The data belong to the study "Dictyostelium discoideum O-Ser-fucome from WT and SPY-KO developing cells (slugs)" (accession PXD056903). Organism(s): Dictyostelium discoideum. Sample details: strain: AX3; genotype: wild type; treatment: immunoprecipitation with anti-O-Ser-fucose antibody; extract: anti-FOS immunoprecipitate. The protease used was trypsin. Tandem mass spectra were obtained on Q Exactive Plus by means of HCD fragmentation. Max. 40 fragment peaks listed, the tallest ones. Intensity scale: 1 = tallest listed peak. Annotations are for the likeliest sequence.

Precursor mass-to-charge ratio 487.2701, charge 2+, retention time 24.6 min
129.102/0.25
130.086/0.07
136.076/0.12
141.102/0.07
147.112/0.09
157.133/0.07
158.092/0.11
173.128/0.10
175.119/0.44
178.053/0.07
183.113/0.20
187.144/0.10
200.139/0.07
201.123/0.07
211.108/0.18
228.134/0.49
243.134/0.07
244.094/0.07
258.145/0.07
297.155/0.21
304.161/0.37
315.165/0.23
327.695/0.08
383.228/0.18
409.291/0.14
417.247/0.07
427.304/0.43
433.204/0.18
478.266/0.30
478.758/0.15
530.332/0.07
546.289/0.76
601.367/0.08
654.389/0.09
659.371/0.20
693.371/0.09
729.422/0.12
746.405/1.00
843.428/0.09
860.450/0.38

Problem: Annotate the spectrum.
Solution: y1+ at 175.12, y2+ at 304.16, y3+ at 433.20, y4+ at 546.29, y5+ at 659.37, y6+ at 746.41, y7+ at 860.45, b2+ at 228.13, b3+ at 315.17, y1-NH3+ at 158.09, y7-NH3+ at 843.43, b2-NH3+ at 211.11, b3-H2O+ at 297.16, a2+ at 200.14, precursor-H2O++ at 478.27, precursor-NH3++ at 478.76, int SI-CO at 173.13, int SI-H2O at 183.11, int SI at 201.12, int IE at 243.13

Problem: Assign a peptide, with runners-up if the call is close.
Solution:
* INSIIEER (prob. 0.99)

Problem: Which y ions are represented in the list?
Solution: y1, y2, y3, y4, y5, y6 and y7.